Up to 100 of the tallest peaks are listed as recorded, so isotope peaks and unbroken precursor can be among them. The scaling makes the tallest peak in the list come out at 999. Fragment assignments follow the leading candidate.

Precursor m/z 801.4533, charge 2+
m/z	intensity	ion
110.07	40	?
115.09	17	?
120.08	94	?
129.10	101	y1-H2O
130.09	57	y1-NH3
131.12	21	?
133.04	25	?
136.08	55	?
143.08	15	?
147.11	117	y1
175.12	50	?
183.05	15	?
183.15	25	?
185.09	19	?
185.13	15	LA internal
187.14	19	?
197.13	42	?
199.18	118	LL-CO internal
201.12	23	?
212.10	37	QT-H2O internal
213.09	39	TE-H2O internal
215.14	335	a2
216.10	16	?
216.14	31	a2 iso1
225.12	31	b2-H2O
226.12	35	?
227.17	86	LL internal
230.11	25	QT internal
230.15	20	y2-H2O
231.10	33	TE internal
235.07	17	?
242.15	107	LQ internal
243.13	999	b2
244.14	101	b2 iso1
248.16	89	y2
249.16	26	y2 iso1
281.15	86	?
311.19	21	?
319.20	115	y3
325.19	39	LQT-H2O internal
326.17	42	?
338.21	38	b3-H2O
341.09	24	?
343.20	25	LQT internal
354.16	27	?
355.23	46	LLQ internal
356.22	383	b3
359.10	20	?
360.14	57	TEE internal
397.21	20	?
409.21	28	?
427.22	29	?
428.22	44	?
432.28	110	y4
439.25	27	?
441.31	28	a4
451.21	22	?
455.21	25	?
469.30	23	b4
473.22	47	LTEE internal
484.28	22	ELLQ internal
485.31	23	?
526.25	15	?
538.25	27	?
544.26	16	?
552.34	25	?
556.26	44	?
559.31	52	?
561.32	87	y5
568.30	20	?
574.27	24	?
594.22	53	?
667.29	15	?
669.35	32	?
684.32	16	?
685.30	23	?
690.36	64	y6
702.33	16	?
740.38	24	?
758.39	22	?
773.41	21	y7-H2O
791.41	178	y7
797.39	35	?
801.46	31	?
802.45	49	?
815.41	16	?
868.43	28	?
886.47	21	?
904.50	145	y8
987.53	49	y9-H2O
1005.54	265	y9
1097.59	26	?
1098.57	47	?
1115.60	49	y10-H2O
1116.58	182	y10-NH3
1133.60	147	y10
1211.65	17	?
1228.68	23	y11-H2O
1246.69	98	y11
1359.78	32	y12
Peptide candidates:
#1 LELLQTLTEELATK - 99%
PTMs: none
Molecular formula: C71H124N16O25
Monoisotopic mass: 1600.8924 Da
Error: -0.2 ppm
Intensity explained: 74%
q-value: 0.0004

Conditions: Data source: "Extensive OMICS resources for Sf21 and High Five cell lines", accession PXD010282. Organisms in this study: Spodoptera frugiperda and Trichoplusia ni. Experimental condition: strain: Sf21; material: cells; extract: tryptic peptides, high pH reversed-phase prefractionated; method: MaxQuant Andromeda peak list, HCD FTMS. Proteolytic enzyme: trypsin. Multiply charged fragments may be listed at their singly charged m/z, since the data were charge-deconvoluted.